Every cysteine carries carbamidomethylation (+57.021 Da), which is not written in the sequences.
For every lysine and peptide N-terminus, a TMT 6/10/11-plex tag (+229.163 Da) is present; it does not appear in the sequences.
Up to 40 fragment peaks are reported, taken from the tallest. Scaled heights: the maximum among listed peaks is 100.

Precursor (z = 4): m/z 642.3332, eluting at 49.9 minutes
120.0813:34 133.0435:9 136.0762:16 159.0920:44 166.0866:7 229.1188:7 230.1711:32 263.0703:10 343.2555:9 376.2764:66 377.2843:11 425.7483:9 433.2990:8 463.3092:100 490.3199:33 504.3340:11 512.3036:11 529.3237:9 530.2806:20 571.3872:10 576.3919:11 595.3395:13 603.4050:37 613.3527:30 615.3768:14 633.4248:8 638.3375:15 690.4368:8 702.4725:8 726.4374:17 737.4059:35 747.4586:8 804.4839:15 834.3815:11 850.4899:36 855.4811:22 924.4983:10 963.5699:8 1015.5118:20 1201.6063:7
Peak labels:
376.2764  y1 +K
463.3092  y2 +S
576.3919  y3 +L
690.4368  y5 +GG
747.4586  y6 +G
804.4839  y7 +G
512.3036  b3 +GPQ
613.3527  b4 +T
726.4374  b5 +I
855.4811  b6 +E
1015.5118  b7 +C
595.3395  b4-H2O
229.1188  int. VE
120.0813  imm(F)
133.0435  imm(C(cam))
159.0920  imm(W)
230.1711  tag ion
Candidates:
#1 GPQTIECWFVEDAGGGGLSK, probability 0.99
Modified residues: only the fixed ones | Elemental formula: C108[13C]8H178N26[15N]2O35S | Calculated monoisotopic mass: 2565.2939 Da | Share of listed intensity explained: 57% | Backbone bonds with an ion: 11 of 19 | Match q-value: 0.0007 | Source protein: TAP binding protein (Tapbp, A0ABK0LGP5) | Position in protein: 73-92 | Termini: one end was not made by the enzyme | Order taken from the database: G1-Q3, W8-A13

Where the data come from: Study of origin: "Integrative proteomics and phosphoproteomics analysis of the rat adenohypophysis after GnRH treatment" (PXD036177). Organism: Rattus norvegicus. Experimental condition: material: adenohypophysis; multiplexed conditions: negative control and GnRH (gonadorelin) treated. Digestion was done with trypsin. Instrument: Q Exactive HF, HCD.